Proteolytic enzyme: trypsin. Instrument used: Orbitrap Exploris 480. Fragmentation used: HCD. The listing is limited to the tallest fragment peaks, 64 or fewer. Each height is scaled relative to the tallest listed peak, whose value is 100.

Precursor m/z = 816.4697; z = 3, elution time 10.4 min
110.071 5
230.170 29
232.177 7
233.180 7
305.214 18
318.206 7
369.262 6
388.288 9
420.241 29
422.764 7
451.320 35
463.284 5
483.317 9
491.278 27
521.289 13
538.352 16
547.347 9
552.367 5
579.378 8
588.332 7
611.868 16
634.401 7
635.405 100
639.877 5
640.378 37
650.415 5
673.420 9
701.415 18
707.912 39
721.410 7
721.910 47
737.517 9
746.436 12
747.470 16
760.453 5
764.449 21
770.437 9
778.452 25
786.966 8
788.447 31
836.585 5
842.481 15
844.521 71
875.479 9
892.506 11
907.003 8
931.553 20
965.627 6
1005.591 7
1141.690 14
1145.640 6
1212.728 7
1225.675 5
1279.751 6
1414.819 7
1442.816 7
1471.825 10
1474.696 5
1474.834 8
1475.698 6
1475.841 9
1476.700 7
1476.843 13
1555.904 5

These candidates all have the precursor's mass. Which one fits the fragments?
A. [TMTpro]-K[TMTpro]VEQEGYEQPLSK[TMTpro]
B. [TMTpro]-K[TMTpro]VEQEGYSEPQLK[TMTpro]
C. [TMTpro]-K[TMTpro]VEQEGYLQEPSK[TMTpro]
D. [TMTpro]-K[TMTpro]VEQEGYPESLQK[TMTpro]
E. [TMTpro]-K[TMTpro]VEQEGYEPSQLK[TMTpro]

C ([TMTpro]-K[TMTpro]VEQEGYLQEPSK[TMTpro]).

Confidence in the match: 0.99
Fragment assignments: 305.21 tag ion; 318.21 y3^2+; 369.26 b1^2+; 451.32 y1; 483.32 b3^2+; 538.35 y2; 547.35 b4^2+; 611.87 b5^2+; 635.41 y3; 640.38 b6^2+; 721.91 b7^2+; 737.52 b1; 746.44 y4-H2O; 764.45 y4; 778.45 b8^2+; 836.59 b2; 842.48 b9^2+; 875.48 y5-NH3; 892.51 y5; 907.00 b10^2+; 965.63 b3; 1005.59 y6; 1225.68 y8; 1279.75 b6; 1414.82 a7; 1442.82 b7; 1555.90 b8